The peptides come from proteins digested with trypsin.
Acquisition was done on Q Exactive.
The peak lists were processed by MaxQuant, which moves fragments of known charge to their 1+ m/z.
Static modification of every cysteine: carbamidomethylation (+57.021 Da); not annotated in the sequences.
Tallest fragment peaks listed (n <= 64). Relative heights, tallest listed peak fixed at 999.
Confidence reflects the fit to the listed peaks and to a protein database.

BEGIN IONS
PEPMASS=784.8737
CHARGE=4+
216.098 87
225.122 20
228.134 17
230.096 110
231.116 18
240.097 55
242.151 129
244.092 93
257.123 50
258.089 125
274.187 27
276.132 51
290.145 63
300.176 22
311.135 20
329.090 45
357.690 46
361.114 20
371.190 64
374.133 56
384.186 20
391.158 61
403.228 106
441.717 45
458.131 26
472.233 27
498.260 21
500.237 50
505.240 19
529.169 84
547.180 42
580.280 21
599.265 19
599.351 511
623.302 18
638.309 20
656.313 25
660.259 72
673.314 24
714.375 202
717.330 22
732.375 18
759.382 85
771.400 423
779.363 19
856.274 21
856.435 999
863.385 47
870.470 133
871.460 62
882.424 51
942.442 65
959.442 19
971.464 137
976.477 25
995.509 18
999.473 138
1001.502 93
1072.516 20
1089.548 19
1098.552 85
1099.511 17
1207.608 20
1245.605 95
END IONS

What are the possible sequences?
- LQETSNW[Trp->Kynurenin]LLSQQQADGSFQDPCPVLDR | 90%

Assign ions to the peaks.
290.145 [y(2)]; 403.228 [y(3)]; 599.351 [y(5)]; 300.176 [y(5)(2+)]; 759.382 [y(6)]; 856.435 [y(7)]; 971.464 [y(8)]; 1099.511 [y(9)]; 242.151 [b(2)]; 371.190 [b(3)]; 472.233 [b(4)]; 673.314 [b(6)]; 863.385 [b(7)]; 976.477 [b(8)]; 1089.548 [b(9)]; 225.122 [b(2)-17]; 959.442 [b(8)-17]; 1072.516 [b(9)-17]; 216.098 [int SQ]; 230.096 [int PC-28]; 244.092 [int QD]; 257.123 [int QQ]; 258.089 [int PC]; 276.132 [int FQ]; 391.158 [int FQD]; 505.240 [int SNW[Trp->Kynurenin]L]

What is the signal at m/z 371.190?
The peak at m/z 371.190 is b(3): the first 3 residues (LQE), charge 1+.